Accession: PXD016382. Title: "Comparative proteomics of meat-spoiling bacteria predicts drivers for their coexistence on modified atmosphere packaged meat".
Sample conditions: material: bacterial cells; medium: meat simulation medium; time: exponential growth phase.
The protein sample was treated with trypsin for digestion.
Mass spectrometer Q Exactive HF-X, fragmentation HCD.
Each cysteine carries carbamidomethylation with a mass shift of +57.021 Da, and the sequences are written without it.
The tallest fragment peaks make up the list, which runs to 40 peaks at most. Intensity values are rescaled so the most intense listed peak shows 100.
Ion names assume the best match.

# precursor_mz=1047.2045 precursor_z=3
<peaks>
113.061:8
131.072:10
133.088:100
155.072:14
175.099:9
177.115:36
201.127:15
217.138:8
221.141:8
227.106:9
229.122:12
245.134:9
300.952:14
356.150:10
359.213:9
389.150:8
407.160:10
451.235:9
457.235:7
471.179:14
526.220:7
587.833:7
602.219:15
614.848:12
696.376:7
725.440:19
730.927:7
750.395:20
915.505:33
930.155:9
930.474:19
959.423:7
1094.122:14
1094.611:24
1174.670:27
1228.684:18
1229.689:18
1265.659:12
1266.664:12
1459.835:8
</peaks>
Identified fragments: y6 750.395 | y10 1174.670 | y10++ 587.833 | b3 +EYN 407.160 | b3-H2O 389.150
Likeliest peptide: EYNLPADKISITCIEAM[Oxidation]PTLLPMFVEK [about even]